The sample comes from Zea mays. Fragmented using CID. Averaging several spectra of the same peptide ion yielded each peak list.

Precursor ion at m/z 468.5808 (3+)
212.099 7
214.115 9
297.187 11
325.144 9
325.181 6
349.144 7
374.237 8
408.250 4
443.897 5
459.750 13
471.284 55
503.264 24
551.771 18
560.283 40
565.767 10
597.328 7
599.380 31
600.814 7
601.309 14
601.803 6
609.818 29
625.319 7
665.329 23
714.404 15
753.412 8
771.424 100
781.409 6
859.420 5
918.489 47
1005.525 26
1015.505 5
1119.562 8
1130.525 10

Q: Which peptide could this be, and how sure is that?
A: GQVNSFGDKPGGLK
Probability: 99%

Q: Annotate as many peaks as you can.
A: {"y8": 771.42, "y5": 471.28, "y9": 918.49, "y11(2+)": 560.28, "y6": 599.38, "y12(2+)": 609.82, "y10": 1005.53, "y10(2+)": 503.26, "y13-NH3(2+)": 665.33, "y11-NH3(2+)": 551.77, "y7": 714.40, "y12-NH3(2+)": 601.31, "y9(2+)": 459.75, "int VN": 214.12, "y11": 1119.56, "y8-H2O": 753.41, "y4": 374.24, "int PGG": 212.10, "y12-H2O(2+)": 600.81, "int NSF": 349.14, "y12-NH3(2+) isotope": 601.80, "int PGGL": 325.18}

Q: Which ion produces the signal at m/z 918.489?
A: For m/z 918.489, the assignment is y9: the last 9 residues (FGDKPGGLK), charge 1+.